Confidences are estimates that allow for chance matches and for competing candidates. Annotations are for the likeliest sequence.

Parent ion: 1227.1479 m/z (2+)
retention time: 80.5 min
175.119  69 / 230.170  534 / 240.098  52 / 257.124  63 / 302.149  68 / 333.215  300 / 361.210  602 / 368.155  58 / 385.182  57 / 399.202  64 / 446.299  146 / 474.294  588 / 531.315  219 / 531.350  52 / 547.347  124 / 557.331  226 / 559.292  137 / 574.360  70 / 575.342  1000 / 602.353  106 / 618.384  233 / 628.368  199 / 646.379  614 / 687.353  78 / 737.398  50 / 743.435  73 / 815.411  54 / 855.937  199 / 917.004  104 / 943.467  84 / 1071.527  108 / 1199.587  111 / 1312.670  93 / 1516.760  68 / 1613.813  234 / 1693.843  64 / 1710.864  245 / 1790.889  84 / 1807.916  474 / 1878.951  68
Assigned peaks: 175.119 (y_1 +R), 559.292 (y_4 +QQQ), 687.353 (y_5 +Q), 815.411 (y_6 +Q), 943.467 (y_7 +Q), 1071.527 (y_8 +Q), 1199.587 (y_9 +Q), 1312.670 (y_10 +L), 1516.760 (y_12 +GF), 1613.813 (y_13 +P), 1710.864 (y_14 +P), 855.937 (y_14²⁺), 1807.916 (y_15 +P), 1878.951 (y_16 +A), 361.210 (b_1 +(+229.16)-M), 474.294 (b_2 +L), 575.342 (b_3 +T), 646.379 (b_4 +A), 743.435 (b_5 +P), 1693.843 (y_14-NH3), 1790.889 (y_15-NH3), 557.331 (b_3-H2O), 628.368 (b_4-H2O), 333.215 (a_1), 446.299 (a_2), 547.347 (a_3), 618.384 (a_4), 257.124 (int. QQ), 302.149 (int. PGF), 385.182 (int. QQQ), 399.202 (int. PPGF), 230.170 (cleaved tag)
Sequence: (+229.16)-MLTAPPPGFLQQQQQQQQR
ID confidence: almost certain, 99%
Mods: a TMT 6/10/11-plex tag on the N-terminus | Cleavages seen: 15 of 18 | Protein: PDZ and LIM domain protein Zasp (Zasp52, A1ZA47) | Protein positions: 1812-1830 | Taxon: Drosophila melanogaster

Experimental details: The sample originates from Drosophila melanogaster. The digestion used trypsin. These are HCD spectra acquired on Orbitrap Fusion.